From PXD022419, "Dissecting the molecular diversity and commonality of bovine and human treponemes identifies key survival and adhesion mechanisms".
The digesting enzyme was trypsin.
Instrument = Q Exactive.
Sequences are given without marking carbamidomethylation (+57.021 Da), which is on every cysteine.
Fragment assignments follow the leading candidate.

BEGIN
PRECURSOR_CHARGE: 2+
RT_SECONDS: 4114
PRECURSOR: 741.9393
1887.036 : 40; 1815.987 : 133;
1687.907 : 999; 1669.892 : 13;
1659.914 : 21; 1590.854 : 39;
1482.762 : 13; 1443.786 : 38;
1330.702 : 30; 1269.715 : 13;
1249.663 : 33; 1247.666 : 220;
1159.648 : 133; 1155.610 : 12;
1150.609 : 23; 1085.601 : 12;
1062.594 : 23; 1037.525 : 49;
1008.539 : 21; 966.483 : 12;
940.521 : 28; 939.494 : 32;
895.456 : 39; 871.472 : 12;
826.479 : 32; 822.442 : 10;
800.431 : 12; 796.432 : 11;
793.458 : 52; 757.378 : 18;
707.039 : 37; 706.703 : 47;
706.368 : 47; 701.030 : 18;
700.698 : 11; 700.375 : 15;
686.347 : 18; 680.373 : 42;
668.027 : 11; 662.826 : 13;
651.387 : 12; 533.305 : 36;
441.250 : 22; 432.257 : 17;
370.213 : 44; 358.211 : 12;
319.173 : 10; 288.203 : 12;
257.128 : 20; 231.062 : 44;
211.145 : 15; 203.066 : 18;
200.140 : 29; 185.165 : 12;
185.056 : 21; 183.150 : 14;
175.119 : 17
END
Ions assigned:
mz,ion
175.119,y1
183.150,a2
211.145,b2
1062.594,y10
1159.648,y11
Possible peptides:
1. IPIPPFTLVGATTR (90%)
Mods: none
Theoretical neutral mass: 1481.8606 Da
Mass error: +2.3 ppm
Bonds covered: 4 of 13
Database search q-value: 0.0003
Protein: Holliday junction branch migration complex subunit RuvB (ruvB, A0A0B7GUQ9)
Protein positions: 150-163
Order not fixed by the main ion series: I1-P2, P5-T13
Likely co-fragmented peptide: DDQKPFLMPIEDIFTISGR, charge 3, m/z 741.38; its peaks: b2 231.062, y3 319.173, y4 432.257, y5 533.305, y6 680.373, y7 793.458, y9 1037.525, y10 1150.609, y11 1247.666